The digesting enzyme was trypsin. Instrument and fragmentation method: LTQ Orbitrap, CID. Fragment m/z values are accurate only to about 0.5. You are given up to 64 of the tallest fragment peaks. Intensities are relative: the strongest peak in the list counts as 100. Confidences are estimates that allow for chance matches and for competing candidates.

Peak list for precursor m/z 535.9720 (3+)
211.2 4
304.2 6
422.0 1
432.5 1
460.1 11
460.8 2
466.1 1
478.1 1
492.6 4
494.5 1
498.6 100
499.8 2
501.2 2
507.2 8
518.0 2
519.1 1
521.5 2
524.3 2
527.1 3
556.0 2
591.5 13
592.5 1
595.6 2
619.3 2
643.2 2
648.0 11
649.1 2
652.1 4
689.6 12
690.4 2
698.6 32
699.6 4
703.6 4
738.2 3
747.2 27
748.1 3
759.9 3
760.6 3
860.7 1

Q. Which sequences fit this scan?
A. IPTLAIHLQSVEER
Confidence: high
Also possible: none found

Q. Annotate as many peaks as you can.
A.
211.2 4 b(2)
304.2 6 y(2)
422.0 1 ?
432.5 1 ?
460.1 11 y(12)-H2O^3
460.8 2 ?
466.1 1 ?
478.1 1 ?
492.6 4 ?
494.5 1 ?
498.6 100 y(13)^3
499.8 2 ?
501.2 2 ?
507.2 8 ?
518.0 2 ?
519.1 1 ?
521.5 2 ?
524.3 2 ?
527.1 3 ?
556.0 2 y(9)^2
591.5 13 y(10)^2
592.5 1 ?
595.6 2 ?
619.3 2 y(5)
643.2 2 ?
648.0 11 y(11)^2
649.1 2 ?
652.1 4 b(12)^2
689.6 12 y(12)-H2O^2
690.4 2 ?
698.6 32 y(12)^2
699.6 4 ?
703.6 4 ?
738.2 3 ?
747.2 27 y(13)^2 or y(6)
748.1 3 ?
759.9 3 ?
760.6 3 ?
860.7 1 ?

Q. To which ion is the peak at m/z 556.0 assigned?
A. The peak at m/z 556.0 belongs to y(9)^2, i.e. the last 9 residues (IHLQSVEER), charge 2+.

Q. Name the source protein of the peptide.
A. aspartyl aminopeptidase (Tb03.3K10.500, Q57V45), residues 157 to 170.

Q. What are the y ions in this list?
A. y2, y5, y9, y10, y11, y12 and y13.